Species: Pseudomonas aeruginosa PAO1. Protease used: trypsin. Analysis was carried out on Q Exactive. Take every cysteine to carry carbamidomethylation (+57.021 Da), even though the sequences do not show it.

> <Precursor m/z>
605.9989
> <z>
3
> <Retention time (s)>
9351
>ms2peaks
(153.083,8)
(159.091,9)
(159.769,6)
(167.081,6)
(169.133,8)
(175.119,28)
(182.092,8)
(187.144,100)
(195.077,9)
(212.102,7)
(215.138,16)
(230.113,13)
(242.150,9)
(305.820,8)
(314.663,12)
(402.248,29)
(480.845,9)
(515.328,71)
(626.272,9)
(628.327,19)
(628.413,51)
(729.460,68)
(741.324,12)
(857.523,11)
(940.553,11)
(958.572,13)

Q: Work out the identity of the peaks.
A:
* 175.119 = y1+
* 187.144 = a2+
* 212.102 = QT-H2O internal
* 215.138 = b2+
* 230.113 = QT internal
* 242.150 = IQ internal
* 402.248 = y3+
* 515.328 = y4+
* 628.413 = y5+
* 729.460 = y6+
* 857.523 = y7+
* 940.553 = y8-H2O+
* 958.572 = y8+

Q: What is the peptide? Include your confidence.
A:
  TIQTEDAVTQTIINLR (confident)

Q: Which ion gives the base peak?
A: Identity of m/z 187.144: a2+ - the first 2 residues (TI), charge 1+, minus CO.

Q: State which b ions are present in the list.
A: b2.